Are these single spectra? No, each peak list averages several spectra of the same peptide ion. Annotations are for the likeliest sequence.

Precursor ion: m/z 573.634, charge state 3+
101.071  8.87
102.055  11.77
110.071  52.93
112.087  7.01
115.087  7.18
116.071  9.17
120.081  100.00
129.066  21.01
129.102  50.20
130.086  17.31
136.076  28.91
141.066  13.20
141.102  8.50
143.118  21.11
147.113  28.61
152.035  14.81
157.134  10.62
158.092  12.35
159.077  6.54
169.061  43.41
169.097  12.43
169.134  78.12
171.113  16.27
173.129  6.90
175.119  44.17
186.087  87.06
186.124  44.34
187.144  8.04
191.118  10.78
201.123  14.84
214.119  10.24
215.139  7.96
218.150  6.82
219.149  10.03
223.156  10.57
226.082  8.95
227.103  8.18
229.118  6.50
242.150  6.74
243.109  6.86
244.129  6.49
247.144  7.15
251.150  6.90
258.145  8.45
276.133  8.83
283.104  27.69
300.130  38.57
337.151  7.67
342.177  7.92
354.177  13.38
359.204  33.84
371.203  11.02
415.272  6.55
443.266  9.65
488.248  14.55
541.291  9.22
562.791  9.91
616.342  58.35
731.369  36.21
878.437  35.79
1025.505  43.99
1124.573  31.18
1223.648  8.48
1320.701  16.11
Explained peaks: 175.119 -> y1, 359.204 -> y3, 488.248 -> y4, 616.342 -> y5, 731.369 -> y6, 878.437 -> y7, 1025.505 -> y8, 1124.573 -> y9, 562.791 -> y9 2+, 1223.648 -> y10, 1320.701 -> y11, 186.087 -> b2, 300.130 -> b3, 342.177 -> y3-NH3, 169.061 -> b2-NH3, 283.104 -> b3-NH3, 158.092 -> a2, 186.124 -> internal NV-CO, 214.119 -> internal NV, 219.149 -> internal VF-CO, 227.103 -> internal EP, 243.109 -> internal QN, 244.129 -> internal N[Deamidated]K, 247.144 -> internal VF, 258.145 -> internal KE, 443.266 -> internal PVVF, 101.071 -> imm. Q, 102.055 -> imm. E, 112.087 -> imm. R-NH3, 120.081 -> imm. F
Sequence: GQNVPVVFFN[Deamidated]KEPSR
ID confidence: 0.99
Formula: C78H119N21O23
Calculated monoisotopic mass: 1717.8788 Da
From protein: D-galactose/methyl-galactoside binding periplasmic protein MglB (mglB, P0AEE5)
Residues the ladder does not order: G1-Q2, P13-S14

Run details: This sample is of Escherichia coli origin. Frag. method: HCD.